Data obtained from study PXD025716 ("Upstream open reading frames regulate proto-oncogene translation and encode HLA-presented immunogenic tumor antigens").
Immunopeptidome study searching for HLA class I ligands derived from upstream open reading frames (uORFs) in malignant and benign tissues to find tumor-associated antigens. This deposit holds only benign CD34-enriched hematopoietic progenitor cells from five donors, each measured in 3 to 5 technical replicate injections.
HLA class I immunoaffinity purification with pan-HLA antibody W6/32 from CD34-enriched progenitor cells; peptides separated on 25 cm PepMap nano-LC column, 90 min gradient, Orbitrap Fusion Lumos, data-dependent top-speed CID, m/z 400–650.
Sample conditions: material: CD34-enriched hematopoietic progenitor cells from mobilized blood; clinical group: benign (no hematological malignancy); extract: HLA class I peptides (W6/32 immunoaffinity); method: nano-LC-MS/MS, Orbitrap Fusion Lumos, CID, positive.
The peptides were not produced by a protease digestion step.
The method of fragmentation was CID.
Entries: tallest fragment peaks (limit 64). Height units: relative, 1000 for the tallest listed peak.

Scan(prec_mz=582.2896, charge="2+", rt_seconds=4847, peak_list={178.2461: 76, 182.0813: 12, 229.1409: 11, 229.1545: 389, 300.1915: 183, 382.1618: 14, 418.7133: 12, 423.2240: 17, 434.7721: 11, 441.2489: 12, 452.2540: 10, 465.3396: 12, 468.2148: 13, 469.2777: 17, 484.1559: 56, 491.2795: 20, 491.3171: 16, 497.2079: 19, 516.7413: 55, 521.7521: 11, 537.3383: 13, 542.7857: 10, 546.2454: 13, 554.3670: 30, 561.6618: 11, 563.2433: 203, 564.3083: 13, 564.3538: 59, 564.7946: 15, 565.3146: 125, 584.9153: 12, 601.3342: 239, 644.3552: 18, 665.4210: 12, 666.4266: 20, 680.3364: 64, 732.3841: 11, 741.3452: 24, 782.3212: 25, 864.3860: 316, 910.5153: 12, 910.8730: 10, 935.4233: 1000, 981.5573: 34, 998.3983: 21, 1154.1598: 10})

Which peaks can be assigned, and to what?
ion	m/z
y2	229.1545
y3	300.1915
y6	601.3342
b4	563.2433
b7	864.3860
b8	935.4233
b8^2	468.2148
b9^2	516.7413

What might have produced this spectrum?
HFFMPGFAPL (secure)